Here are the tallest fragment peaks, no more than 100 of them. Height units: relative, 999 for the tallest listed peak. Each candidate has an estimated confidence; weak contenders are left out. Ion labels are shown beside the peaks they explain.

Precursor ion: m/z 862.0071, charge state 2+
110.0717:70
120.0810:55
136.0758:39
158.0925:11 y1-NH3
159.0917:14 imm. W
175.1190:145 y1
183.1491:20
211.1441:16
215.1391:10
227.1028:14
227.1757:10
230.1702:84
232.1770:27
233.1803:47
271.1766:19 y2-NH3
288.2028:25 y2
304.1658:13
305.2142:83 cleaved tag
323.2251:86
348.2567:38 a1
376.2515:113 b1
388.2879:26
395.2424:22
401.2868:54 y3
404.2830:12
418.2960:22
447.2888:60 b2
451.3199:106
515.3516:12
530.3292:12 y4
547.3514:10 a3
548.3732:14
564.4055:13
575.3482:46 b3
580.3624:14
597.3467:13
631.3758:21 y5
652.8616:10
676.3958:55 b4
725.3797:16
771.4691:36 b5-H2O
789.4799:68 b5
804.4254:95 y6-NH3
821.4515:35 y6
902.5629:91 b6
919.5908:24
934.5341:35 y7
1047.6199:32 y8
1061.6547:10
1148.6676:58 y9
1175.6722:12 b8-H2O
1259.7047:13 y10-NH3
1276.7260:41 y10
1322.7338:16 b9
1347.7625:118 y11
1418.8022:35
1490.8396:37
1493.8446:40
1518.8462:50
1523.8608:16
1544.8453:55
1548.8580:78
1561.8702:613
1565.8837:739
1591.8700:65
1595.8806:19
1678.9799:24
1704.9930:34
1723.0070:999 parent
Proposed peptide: [TMTpro]-AAQTLLW[Trp->Kynurenin]TELIR
Certainty: 90%
PTMs: a TMTpro tag on the N-terminus and oxidation to kynurenine on W7
Calculated monoisotopic mass: 1722.0001 Da
Explained intensity: 47%
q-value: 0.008
Source protein: NADH dehydrogenase [ubiquinone] iron-sulfur protein 8, mitochondrial (NDUFS8, A0A9F2N7I9)
Order not fixed by the main ion series: none

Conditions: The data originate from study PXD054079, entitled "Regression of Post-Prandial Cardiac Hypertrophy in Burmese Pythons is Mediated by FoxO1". Taxonomy: Python bivittatus. Experimental condition: material: heart ventricle tissue; mixed: pooled feeding timepoints (TMT multiplex). Protein cleavage by trypsin. Data were collected on Q Exactive HF-X. Note that fragments of known charge are reported as if singly charged.